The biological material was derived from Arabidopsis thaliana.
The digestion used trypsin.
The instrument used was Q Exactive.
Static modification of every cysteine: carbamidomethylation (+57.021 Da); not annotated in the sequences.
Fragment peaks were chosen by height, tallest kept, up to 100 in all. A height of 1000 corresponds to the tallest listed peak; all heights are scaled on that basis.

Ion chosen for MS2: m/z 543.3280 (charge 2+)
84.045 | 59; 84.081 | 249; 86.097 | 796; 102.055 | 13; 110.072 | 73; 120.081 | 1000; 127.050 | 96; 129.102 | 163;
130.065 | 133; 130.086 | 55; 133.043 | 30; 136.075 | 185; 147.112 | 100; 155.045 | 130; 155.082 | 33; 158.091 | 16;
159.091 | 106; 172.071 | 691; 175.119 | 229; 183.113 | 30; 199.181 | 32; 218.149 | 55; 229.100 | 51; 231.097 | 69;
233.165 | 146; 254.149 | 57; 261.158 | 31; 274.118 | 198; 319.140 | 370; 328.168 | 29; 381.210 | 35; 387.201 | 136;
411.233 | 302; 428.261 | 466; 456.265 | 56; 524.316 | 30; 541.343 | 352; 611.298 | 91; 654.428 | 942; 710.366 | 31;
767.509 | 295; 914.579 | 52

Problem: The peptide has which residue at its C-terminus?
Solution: Arginine, written R.

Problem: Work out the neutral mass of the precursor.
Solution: Applying (m/z − 1.00728) × 2 yields 1084.641 Da.

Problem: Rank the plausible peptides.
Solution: GNFIILPGVR, probability 99%

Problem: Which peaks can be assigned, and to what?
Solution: {"y1": 175.12, "y4": 428.26, "y5": 541.34, "y6": 654.43, "y7": 767.51, "y8": 914.58, "b2": 172.07, "b3": 319.14, "y1-NH3": 158.09, "y4-NH3": 411.23, "y5-NH3": 524.32, "b2-NH3": 155.05, "int PG": 155.08, "int FI-CO": 233.17, "int PGV": 254.15, "int FI": 261.16, "L/I immonium": 86.10, "F immonium": 120.08}
Probably co-isolated: KPMVWCIVTEYAK/3 at m/z 542.28, with y1 147.11, y2 218.15, y3 381.21, b4 456.27, y5 611.30, y6 710.37